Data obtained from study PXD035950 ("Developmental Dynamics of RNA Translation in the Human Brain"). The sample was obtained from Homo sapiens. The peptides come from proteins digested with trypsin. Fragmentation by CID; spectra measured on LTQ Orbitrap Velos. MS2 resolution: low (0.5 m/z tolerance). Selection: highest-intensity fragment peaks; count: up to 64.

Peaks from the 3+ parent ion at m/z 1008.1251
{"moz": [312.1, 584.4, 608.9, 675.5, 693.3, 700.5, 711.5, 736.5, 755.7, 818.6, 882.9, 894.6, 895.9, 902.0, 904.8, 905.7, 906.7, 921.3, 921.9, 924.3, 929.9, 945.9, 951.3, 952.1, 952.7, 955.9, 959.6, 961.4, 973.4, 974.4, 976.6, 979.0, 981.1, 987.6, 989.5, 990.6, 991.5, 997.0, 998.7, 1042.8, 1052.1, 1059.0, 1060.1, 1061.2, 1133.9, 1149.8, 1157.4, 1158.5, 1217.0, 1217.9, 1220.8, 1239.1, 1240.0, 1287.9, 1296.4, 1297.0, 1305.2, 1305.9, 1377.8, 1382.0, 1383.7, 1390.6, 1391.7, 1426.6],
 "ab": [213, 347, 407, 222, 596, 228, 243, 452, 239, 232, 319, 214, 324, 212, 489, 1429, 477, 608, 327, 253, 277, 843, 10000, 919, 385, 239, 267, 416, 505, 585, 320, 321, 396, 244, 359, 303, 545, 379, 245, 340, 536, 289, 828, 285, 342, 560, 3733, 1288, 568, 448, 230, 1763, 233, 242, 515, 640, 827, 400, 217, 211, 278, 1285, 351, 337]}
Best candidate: ATPYNYPVPVRDDGNM[+15.9949]PDVPSHPQDPQ (prob. 45%)
Peak labels: 584.4 -> y5, 905.7 -> y8, 1217.0 -> y11, 961.4 -> y17++, 1157.4 -> y21++, 1217.9 -> y11 iso1